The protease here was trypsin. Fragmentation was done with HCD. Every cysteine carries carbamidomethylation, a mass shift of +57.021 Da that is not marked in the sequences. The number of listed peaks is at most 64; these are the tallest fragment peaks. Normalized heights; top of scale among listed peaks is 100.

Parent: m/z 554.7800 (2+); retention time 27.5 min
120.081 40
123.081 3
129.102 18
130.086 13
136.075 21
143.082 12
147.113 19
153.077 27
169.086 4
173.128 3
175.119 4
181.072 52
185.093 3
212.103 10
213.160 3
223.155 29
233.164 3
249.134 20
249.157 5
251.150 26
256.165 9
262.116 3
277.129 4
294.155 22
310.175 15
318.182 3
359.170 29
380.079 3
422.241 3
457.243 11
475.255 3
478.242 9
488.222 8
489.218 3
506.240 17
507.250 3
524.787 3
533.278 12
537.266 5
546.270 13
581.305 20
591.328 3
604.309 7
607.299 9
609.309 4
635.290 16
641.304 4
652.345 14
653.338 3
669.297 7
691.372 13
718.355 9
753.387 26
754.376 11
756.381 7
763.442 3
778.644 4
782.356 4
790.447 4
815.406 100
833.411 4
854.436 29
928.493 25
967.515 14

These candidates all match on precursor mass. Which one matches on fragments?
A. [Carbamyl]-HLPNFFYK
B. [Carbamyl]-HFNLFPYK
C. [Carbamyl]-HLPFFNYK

Best fit: A

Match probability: 99%
Explained peaks: [(147.113, "y(1)"), (310.175, "y(2)"), (457.243, "y(3)"), (604.309, "y(4)"), (718.355, "y(5)"), (815.406, "y(6)"), (928.493, "y(7)"), (181.072, "b(1)"), (294.155, "b(2)"), (129.102, "y(1)-H2O"), (130.086, "y(1)-NH3"), (488.222, "b(4)-NH3"), (635.290, "b(5)-NH3"), (782.356, "b(6)-NH3"), (153.077, "a(1)"), (546.270, "precursor-NH3++"), (212.103, "int. PN"), (262.116, "int. NF"), (359.170, "int. PNF"), (506.240, "int. PNFF"), (669.297, "int. PNFFY"), (120.081, "imm(F)"), (136.075, "imm(Y)")]